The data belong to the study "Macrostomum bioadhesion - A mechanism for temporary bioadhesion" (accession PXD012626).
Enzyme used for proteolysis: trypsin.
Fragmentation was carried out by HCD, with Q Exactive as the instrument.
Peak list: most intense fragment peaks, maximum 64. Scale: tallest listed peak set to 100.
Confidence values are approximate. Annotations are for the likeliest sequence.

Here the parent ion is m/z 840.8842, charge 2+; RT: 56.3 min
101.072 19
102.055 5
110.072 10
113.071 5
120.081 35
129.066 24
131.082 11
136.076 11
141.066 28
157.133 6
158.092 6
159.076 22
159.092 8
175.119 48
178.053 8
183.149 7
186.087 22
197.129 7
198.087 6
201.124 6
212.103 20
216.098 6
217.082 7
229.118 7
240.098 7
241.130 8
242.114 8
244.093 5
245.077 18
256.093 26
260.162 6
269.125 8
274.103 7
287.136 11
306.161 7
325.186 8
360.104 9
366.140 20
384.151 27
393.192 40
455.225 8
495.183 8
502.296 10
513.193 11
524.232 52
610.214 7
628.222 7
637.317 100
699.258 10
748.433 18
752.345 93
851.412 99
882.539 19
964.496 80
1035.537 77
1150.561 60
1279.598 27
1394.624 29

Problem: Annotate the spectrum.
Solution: y1 +R 175.12 | y2 +M 306.16 | y3 +S 393.19 | y4 +M 524.23 | y5 +I 637.32 | y6 +D 752.35 | y7 +V 851.41 | y8 +L 964.50 | y9 +A 1035.54 | y10 +D 1150.56 | y11 +E 1279.60 | y12 +D 1394.62 | b2 +GA 129.07 | b3 +G 186.09 | b4 +T 287.14 | b4-H2O 269.13 | b5-H2O 384.15 | b6-H2O 513.19 | b7-H2O 628.22 | b8-H2O 699.26 | a2 101.07 | a3 158.09 | int GT-CO 131.08 | int GT-H2O 141.07 | int GT 159.08 | int DI-CO 201.12 | int TD 217.08 | int DI 229.12 | int DE 245.08 | int GTD-H2O 256.09 | int GTD 274.10 | int DED 360.10 | imm. E 102.06

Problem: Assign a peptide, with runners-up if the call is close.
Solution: GAGTDEDALVDIMSMR - near certain

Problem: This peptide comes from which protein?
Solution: Uncharacterized protein (BOX15_Mlig017507g1, A0A267GB27), residues 97 to 112 (shared; other genes: 1).

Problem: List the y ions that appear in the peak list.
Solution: y1, y2, y3, y4, y5, y6, y7, y8, y9, y10, y11 and y12.

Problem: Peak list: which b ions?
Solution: b2, b3 and b4.

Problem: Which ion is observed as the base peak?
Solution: m/z 637.317: y5, the last 5 residues (IMSMR), charge 1+.